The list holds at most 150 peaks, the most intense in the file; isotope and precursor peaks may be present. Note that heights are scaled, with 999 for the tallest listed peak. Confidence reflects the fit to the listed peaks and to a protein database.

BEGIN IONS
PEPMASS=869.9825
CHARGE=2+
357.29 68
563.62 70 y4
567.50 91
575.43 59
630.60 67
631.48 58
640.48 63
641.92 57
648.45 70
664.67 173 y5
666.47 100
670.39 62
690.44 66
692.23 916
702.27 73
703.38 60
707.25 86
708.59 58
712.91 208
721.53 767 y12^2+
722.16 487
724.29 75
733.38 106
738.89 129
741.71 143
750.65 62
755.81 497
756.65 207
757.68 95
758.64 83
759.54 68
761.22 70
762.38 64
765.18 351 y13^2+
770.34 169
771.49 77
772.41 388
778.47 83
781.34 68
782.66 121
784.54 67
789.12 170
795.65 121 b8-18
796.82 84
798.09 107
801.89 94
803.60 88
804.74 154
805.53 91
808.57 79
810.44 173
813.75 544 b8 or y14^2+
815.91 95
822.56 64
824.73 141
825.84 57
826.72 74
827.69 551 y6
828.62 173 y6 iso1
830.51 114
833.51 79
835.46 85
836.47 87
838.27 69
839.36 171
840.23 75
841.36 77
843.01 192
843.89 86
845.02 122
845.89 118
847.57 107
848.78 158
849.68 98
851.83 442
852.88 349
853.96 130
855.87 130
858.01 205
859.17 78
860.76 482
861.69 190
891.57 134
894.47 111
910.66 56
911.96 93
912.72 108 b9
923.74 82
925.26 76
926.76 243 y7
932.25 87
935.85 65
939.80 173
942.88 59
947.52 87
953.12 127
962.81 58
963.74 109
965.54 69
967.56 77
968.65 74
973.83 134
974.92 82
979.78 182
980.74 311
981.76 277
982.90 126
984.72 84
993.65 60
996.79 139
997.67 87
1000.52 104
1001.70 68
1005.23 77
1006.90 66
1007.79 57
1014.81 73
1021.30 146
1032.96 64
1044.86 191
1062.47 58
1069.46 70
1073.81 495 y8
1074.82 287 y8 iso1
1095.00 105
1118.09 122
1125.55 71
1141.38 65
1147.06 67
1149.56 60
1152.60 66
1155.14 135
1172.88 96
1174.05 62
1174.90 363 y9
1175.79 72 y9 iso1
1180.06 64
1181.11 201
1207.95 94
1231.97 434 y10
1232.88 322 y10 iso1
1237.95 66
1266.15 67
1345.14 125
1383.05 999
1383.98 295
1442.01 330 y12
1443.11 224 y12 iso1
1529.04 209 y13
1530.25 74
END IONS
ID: LPSPLGTFVYTQFLR
Probability correct: 99%
Modified residues: none
Precursor error: +2.9 ppm
Matched intensity: 25%
Backbone bonds with an ion: 9 of 14
Precursor neutral mass: 1737.950 Da

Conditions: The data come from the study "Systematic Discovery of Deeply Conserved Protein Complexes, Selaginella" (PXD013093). Source species: Selaginella moellendorffii. Digestion was done with trypsin. Note that the instrument was Orbitrap Fusion Lumos. Fragment tolerance: 0.5 m/z.